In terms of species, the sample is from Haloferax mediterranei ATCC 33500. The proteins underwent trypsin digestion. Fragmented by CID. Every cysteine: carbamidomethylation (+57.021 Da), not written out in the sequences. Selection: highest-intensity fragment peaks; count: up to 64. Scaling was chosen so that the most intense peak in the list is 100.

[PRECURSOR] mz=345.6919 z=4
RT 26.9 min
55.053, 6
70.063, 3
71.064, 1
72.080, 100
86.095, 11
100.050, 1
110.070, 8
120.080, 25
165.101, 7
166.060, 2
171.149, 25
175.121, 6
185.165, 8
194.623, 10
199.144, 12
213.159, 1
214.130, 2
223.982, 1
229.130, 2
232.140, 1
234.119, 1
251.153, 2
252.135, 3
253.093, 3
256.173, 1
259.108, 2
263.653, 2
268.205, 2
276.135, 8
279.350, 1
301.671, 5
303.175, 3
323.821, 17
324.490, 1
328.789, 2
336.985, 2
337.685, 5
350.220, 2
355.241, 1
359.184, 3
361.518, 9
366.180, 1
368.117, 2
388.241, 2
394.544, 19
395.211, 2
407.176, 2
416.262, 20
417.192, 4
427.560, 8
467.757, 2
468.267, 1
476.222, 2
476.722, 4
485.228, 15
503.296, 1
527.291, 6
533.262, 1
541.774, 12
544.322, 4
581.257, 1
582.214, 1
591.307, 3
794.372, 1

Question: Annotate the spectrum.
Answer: y1 +R 175.121, y3 +GR 388.241, y3++ 194.623, y4++ +N[Deamidated] 252.135, y5++ +V 301.671, y6++ +D 359.184, y8++ +HD 485.228, y8+++ 323.821, y9++ +I 541.774, y9+++ 361.518, y10++ +V 591.307, y10+++ 394.544, y11+++ +V 427.560, b2 +VV 199.144, y8-H2O++ 476.222, y8-NH3++ 476.722, y9-NH3++ 533.262, a2 171.149, internal VI-CO 185.165, internal VI 213.159, internal GR 214.130, internal HD 253.093, internal VIH 350.220, internal IHD 366.180, internal HDD 368.117, immonium V 72.080, immonium L/I 86.095, immonium H 110.070

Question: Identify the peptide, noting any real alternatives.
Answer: VVVIHDDVN[Deamidated]GRR - high, 98%

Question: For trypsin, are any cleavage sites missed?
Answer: 1; cleavage was missed after R11.

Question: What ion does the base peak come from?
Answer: m/z 72.080 is assigned as immonium V, that is, the immonium ion of valine.

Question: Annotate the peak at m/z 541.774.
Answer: The identity of the m/z 541.774 peak is y9++: the last 9 residues (IHDDVNGRR), charge 2+.

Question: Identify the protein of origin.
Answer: Lipoprotein (HFX_0491, I3R1W2), residues 144 to 155.